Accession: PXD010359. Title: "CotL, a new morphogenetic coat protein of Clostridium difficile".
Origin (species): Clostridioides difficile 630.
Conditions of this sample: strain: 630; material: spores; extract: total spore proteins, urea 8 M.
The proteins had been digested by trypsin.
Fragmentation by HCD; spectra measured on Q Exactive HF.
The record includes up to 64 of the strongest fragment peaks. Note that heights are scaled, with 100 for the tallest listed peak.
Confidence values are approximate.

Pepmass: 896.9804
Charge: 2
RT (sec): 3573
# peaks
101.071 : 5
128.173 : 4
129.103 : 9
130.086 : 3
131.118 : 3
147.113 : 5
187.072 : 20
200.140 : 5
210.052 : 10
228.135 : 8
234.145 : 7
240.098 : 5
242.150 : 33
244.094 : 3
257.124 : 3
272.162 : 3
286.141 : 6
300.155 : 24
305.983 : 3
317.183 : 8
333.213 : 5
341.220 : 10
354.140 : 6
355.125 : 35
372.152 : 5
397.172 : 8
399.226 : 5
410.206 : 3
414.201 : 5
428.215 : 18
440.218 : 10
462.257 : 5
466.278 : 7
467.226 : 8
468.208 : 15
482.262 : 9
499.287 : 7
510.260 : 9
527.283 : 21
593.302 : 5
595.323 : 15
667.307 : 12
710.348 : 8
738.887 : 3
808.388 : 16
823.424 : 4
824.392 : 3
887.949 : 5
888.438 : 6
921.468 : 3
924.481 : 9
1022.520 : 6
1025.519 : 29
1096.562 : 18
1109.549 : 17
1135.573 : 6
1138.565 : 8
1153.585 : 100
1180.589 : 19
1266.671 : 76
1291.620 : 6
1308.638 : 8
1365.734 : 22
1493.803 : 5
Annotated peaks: 147.113 y1 +K, 466.278 y3 +YR, 595.323 y4 +E, 710.348 y5 +D, 823.424 y6 +I, 924.481 y7 +T, 1025.519 y8 +T, 1096.562 y9 +A, 1153.585 y10 +G, 1266.671 y11 +I, 1365.734 y12 +V, 1493.803 y13 +Q, 187.072 b2 +GE, 300.155 b3 +I, 428.215 b4 +Q, 527.283 b5 +V, 129.103 y1-H2O, 130.086 y1-NH3, 1135.573 y10-H2O, 738.887 y13-NH3^2, 410.206 b4-H2O, 510.260 b5-NH3, 272.162 a3, 499.287 a5, 200.140 int QV-CO, 228.135 int QV, 242.150 int IQ, 341.220 int IQV, 101.071 imm Q
Call: GEIQVIGATTIDEYRK
Est. probability: 90%
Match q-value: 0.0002 | Source protein: Class III stress response-related ATPase, AAA+ superfamily (clpC, Q18CA9) | Protein positions: 313-328 | Organism: Clostridioides difficile | Observed mass: 1791.946 Da